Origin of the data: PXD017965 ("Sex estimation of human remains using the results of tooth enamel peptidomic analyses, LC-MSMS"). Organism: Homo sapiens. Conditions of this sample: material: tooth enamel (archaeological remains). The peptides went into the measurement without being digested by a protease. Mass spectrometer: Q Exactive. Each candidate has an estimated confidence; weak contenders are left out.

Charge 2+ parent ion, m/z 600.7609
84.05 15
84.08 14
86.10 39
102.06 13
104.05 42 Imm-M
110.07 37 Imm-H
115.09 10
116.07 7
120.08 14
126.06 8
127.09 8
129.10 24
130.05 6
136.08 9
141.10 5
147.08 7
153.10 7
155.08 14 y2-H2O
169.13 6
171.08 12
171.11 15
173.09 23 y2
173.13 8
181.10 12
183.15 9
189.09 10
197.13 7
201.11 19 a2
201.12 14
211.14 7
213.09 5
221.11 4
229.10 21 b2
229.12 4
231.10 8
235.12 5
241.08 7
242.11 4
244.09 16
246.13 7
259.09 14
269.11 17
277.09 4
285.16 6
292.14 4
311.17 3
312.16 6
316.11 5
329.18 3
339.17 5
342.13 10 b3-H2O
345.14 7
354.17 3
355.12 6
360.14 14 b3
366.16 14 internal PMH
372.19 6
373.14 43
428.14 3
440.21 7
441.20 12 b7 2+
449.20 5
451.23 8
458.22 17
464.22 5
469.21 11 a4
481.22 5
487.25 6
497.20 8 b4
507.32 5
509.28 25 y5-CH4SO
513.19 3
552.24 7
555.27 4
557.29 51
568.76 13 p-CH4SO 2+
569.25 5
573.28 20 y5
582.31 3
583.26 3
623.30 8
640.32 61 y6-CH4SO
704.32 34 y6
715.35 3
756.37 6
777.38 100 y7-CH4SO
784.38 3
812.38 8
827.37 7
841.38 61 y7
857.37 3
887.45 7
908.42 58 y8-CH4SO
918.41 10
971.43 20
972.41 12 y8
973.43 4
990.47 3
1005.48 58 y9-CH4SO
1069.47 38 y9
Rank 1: MPMHMPRM(+15.99)PG
Assignment confidence: low
Alternatives: MPMHM(+15.99)PRMPG - low
From protein: Enamelin (ENAM, Q9NRM1) | Taxon: Homo sapiens | Observed mass: 1199.507 Da